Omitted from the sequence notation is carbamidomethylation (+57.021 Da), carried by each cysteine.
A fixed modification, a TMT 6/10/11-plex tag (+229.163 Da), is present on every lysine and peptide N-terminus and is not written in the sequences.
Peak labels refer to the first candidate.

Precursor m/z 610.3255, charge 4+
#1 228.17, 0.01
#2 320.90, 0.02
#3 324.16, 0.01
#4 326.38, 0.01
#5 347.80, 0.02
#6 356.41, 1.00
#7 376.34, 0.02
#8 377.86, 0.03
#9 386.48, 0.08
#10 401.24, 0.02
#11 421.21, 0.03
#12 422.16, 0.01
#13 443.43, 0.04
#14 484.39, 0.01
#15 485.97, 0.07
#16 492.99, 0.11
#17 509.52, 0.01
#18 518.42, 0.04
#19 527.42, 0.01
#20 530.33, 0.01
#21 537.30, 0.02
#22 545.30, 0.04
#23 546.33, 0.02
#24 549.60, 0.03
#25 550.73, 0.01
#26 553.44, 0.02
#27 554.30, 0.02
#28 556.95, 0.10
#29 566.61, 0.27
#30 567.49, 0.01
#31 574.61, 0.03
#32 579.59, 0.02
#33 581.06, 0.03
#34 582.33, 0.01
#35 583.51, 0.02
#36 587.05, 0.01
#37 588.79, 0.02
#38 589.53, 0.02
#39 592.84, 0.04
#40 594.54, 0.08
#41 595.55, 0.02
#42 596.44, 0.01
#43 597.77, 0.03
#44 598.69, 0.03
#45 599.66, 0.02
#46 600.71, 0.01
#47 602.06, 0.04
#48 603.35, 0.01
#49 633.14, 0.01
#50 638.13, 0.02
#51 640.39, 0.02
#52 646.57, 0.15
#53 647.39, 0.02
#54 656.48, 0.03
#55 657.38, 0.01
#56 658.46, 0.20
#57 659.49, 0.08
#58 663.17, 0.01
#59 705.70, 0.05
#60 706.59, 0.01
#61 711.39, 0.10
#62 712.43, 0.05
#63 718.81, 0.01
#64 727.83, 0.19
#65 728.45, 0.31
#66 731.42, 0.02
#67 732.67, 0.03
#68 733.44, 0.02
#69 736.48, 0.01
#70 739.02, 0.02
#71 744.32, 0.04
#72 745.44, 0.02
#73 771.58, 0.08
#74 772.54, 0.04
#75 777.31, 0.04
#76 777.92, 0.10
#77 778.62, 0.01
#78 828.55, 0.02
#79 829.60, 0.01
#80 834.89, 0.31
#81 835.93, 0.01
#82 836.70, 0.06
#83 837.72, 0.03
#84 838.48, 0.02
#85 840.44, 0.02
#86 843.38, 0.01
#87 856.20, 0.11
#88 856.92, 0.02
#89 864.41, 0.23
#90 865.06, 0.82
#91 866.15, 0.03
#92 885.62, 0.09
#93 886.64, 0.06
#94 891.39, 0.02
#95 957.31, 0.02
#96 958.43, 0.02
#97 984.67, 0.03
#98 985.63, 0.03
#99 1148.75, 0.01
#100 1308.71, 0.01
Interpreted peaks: 356.41 y_6++, 834.89 y_14++, 566.61 y_10++, 864.41 b_13++, 658.46 b_4, 727.83 y_12++, 646.57 y_11++, 492.99 b_7++, 856.20 b_13-NH3++, 711.39 y_6, 556.95 y_14+++, 885.62 b_6, 659.49 b_4 iso1, 771.58 b_5, 886.64 b_6 iso1, 712.43 y_6 iso1, 772.54 b_5 iso1, 777.31 y_13++, 545.30 b_3, 984.67 b_7
Best hit: TLTLINVYCPHADPGRPER
Confidence in the match: confident, 99%
Could also be: -
PTMs: only the fixed ones
Monoisotopic mass: 2437.2739 Da
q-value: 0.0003
Source protein: DNA-(apurinic or apyrimidinic site) endonuclease 2 (APEX2, Q9UBZ4)

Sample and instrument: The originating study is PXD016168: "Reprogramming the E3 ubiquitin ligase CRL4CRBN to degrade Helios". Material from Homo sapiens was analysed. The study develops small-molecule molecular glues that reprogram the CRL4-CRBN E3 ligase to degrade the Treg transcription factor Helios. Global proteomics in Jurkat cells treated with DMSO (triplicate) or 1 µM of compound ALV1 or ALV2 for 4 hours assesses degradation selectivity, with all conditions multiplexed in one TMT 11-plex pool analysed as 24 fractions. Conditions of this sample: run type: fraction series; strain: Jurkat; material: cells; health: T-cell acute lymphoblastic leukemia cell line; time: 4 hours; tmt channels: vehicle (DMSO) x3, ALV1 1 µM, ALV2 1 µM; fraction: 22. Proteins were cut into peptides with trypsin. Fragmentation: CID; instrument: Orbitrap Fusion Lumos. Fragment masses are of low resolution, good to about 0.5 m/z.